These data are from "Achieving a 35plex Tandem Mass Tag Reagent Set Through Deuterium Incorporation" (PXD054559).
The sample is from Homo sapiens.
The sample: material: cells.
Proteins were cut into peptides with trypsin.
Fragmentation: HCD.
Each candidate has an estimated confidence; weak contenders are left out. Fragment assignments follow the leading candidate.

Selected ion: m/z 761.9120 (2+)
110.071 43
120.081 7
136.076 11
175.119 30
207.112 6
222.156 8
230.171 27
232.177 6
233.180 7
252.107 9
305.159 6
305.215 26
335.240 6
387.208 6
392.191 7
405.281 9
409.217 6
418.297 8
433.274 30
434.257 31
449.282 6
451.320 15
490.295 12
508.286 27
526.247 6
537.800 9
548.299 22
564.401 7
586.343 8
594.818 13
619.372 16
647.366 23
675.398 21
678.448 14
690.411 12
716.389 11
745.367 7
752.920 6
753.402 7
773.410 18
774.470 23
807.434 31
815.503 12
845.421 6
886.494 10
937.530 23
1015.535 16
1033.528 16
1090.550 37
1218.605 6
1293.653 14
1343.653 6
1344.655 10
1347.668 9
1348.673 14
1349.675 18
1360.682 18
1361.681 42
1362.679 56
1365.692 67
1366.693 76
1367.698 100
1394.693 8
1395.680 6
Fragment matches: 175.119 = y1 +R, 409.217 = y3 +SF, 508.286 = y4 +V, 807.434 = y7 +GLE, 1033.528 = y9 +PE, 1090.550 = y10 +G, 433.274 = b1 +[TMTpro]-Q, 490.295 = b2 +G, 716.389 = b4 +PE, 773.410 = b5 +G, 886.494 = b6 +L, 1015.535 = b7 +E, 305.159 = y2-NH3, 392.191 = y3-NH3, 405.281 = a1, 753.402 = parent-NH3^2+, 526.247 = int(PEGLE), 120.081 = immonium F, 305.215 = whole tag
ID: [TMTpro]-QGPEGLEVSFR - 99%
Molecular formula: C61[13C]7H108N16[15N]2O21
From protein: Ribonuclease H2 subunit C (RNASEH2C, Q8TDP1)
Residues whose order the peaks leave open: P3-E4, S9-F10